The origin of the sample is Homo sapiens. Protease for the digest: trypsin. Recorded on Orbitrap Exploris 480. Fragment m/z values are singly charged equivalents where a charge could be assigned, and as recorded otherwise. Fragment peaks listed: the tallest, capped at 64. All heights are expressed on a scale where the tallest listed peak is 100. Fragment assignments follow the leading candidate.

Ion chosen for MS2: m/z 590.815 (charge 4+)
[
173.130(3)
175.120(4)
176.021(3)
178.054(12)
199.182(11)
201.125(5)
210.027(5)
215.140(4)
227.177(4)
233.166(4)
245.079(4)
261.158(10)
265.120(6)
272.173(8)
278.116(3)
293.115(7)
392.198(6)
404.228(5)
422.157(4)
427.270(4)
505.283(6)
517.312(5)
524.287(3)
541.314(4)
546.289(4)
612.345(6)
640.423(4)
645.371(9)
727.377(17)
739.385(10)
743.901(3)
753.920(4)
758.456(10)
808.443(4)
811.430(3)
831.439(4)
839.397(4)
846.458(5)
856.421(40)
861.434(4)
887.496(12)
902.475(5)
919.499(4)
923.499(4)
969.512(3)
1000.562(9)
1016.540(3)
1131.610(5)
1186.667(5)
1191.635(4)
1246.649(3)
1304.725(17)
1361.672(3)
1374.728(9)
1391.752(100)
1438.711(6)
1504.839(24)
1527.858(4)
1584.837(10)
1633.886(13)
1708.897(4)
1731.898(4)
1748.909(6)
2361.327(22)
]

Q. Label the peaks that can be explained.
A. 261.158 is y2, 392.198 is y3, 505.283 is y4, 739.385 is y6, 1191.635 is y10, 1304.725 is y11, 1391.752 is y12, 1504.839 is y13, 1633.886 is y14, 1748.909 is y15, 427.270 is b4, 541.314 is b5, 612.345 is b6, 727.377 is b7, 856.421 is b8, 969.512 is b9, 1708.897 is b16, 1374.728 is y12-NH3, 808.443 is y14-H2O^2, 1731.898 is y15-NH3, 524.287 is b5-NH3, 839.397 is b8-NH3, 173.130 is internal IS-CO, 201.125 is internal IS, 245.079 is internal DE

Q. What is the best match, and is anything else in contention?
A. KGQLNADEISLRPAQSFLMNK
Confidence: 0.99
Other possibilities: n/a

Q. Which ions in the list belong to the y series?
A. y2, y3, y4, y6, y10, y11, y12, y13, y14 and y15.